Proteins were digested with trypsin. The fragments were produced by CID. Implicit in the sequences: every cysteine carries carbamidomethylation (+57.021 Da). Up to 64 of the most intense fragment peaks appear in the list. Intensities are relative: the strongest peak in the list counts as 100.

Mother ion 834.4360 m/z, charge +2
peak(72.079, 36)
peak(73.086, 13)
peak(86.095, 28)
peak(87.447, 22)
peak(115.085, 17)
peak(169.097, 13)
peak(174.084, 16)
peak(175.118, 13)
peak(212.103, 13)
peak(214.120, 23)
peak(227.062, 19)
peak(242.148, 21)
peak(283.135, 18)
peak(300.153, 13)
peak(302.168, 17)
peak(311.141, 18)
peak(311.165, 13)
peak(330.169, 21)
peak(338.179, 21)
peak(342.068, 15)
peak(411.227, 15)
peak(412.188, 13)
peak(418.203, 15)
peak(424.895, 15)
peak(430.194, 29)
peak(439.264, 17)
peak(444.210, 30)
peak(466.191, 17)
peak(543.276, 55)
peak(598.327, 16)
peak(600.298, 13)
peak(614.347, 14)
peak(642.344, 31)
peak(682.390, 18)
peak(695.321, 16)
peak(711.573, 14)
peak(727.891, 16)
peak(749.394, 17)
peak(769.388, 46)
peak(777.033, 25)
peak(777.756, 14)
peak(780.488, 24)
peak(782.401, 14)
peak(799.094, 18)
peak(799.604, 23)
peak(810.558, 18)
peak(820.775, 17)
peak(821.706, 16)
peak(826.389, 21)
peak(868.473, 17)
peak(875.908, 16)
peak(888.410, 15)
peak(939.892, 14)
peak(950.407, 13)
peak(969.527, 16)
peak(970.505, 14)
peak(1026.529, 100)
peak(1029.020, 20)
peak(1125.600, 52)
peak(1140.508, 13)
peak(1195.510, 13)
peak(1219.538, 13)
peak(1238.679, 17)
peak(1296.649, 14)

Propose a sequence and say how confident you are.
VNSELVGTVGNFLYR (fairly confident, 90%)

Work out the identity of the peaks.
y9 (1026.53), b5 (543.28), y10 (1125.60), y6 (769.39), imm. V (72.08), b6 (642.34), internal NSEL (444.21), b4 (430.19), imm. L/I (86.10), b2 (214.12), y2 (338.18), b3-H2O (283.14), y11 (1238.68), y7 (868.47), y8 (969.53), y13++ (727.89), y4 (598.33), a6 (614.35), b8-H2O (782.40), b4-H2O (412.19), y1 (175.12)

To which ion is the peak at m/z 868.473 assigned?
m/z 868.473: y7, the last 7 residues (VGNFLYR), charge 1+.

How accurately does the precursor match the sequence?
Error in ppm: -6.2 (calculated m/z 834.4412).

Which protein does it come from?
Methionine--tRNA ligase (metG, I3R2P1), residues 386 to 400.